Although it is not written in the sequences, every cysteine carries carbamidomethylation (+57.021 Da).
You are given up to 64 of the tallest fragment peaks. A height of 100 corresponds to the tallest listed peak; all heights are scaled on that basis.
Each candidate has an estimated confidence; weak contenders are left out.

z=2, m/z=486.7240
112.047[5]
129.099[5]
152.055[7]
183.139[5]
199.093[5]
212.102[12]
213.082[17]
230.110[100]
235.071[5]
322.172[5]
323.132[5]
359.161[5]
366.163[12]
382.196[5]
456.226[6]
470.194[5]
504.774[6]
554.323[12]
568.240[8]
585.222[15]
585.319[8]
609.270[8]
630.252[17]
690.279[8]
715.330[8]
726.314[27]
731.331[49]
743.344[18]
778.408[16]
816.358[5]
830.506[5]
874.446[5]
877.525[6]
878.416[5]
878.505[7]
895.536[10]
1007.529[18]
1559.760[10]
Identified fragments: 230.110 [y2], 726.314 [b7-NH3], 743.344 [b7], 630.252 [b6], 212.102 [y2-H2O]
Top candidate: NQASNDLPN, probability 90%
Modifications: none
Chemical formula: C38H61N13O17
Calculated mass: 971.4308 Da
Mass error: +2.7 ppm
Bonds covered: 2 of 8
Organism: Escherichia coli
Observed mass: 971.433 Da
Stretches of unproven order: N1-D6, P8-N9

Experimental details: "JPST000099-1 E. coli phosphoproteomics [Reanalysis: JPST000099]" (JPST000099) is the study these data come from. The sample was taken from Escherichia coli. Conditions of this sample: extract: phosphopeptide enrichment. Proteolysis: trypsin. Source instrument: TripleTOF 5600.